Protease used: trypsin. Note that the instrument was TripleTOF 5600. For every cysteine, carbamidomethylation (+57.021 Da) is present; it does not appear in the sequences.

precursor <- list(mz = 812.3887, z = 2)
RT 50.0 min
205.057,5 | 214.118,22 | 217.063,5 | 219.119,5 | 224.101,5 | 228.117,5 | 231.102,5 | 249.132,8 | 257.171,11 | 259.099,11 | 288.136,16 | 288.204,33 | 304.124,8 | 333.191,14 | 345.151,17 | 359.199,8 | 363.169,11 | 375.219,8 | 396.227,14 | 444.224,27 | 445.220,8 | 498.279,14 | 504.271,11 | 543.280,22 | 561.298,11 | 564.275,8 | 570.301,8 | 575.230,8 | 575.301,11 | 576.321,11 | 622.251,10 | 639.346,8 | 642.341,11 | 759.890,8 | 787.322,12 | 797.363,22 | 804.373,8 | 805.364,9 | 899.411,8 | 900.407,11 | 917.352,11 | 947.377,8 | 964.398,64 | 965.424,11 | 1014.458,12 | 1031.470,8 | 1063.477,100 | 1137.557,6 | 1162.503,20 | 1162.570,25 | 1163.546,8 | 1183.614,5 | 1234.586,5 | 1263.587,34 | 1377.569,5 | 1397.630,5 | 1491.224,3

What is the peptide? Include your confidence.
VGGFTVVCNDAEEVK
Confidence: secure
Alternatives: nothing close

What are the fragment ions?
214.118 -> b3 | 375.219 -> y3 | 444.224 -> b5-18 | 504.271 -> y4 | 561.298 -> b6 | 575.301 -> y5 | 804.373 -> y7 | 947.377 -> y8-17 | 964.398 -> y8 | 1031.470 -> b10-18 | 1063.477 -> y9 | 1263.587 -> y11